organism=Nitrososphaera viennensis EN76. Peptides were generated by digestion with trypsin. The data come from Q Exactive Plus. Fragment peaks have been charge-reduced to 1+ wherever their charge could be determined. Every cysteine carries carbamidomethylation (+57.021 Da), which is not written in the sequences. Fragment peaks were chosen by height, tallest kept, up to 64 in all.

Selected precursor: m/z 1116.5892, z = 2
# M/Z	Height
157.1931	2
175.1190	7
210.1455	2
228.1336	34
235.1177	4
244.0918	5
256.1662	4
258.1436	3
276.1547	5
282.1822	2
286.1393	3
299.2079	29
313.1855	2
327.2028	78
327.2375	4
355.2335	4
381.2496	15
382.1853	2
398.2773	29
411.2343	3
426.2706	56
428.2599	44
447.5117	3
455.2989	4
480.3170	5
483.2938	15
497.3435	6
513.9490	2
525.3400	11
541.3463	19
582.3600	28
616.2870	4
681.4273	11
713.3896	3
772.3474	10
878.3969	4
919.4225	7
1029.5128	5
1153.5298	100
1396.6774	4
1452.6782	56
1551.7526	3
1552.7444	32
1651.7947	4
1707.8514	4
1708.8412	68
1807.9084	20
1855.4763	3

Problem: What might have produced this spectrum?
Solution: GGLVVVGVVGEIPHFYAFDEK
Est. probability: 0.99
Alternative assignments: none found

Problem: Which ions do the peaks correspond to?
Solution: 228.1336 b3, 235.1177 int(PH), 256.1662 int(VVG), 258.1436 y2-H2O, 276.1547 y2, 286.1393 int(VGE), 299.2079 a4, 313.1855 int(GVVG), 327.2028 b4, 355.2335 int(VVVG), 382.1853 int(PHF), 398.2773 a5, 426.2706 b5, 497.3435 a6, 525.3400 b6, 582.3600 b7, 616.2870 int(PHFYA), 681.4273 b8, 772.3474 y6, 919.4225 y7, 1153.5298 y9, 1452.6782 y12, 1551.7526 y13, 1707.8514 y15

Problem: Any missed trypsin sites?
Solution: There are none.

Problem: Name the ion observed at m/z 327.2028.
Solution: m/z 327.2028 is due to b4, that is, the first 4 residues (GGLV), charge 1+.